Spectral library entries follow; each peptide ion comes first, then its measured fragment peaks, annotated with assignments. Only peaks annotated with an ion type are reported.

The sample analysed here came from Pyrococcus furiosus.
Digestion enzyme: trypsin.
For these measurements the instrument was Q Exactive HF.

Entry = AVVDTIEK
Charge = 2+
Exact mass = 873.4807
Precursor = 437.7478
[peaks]
129.102,19 y1-H2O
143.118,100 a2
147.112,5 y1
171.112,21 b2
258.145,8 y2-H2O
276.155,20 y2
298.138,5 internal-VDT-H2O
316.149,19 internal-VDT
490.283,7 y4
605.311,20 y5
704.380,32 y6
Reliability: 0.99

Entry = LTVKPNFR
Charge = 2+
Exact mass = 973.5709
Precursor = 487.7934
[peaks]
158.092,6 y1-NH3
175.118,35 y1
187.145,17 a2
197.128,16 b2-H2O
212.104,5 internal-PN
215.139,23 b2
228.172,7 internal-VK
533.283,100 y4
661.378,34 y5
760.451,27 y6
Reliability: 0.99

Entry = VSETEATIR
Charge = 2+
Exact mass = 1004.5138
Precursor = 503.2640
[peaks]
158.092,12 y1-NH3
159.113,40 a2
169.097,18 b2-H2O
175.119,77 y1
187.107,27 b2
288.204,16 y2
460.287,59 y4
589.331,21 y5
690.374,72 y6
819.419,59 y7
888.439,20 y8-H2O
906.451,100 y8
Reliability: 0.99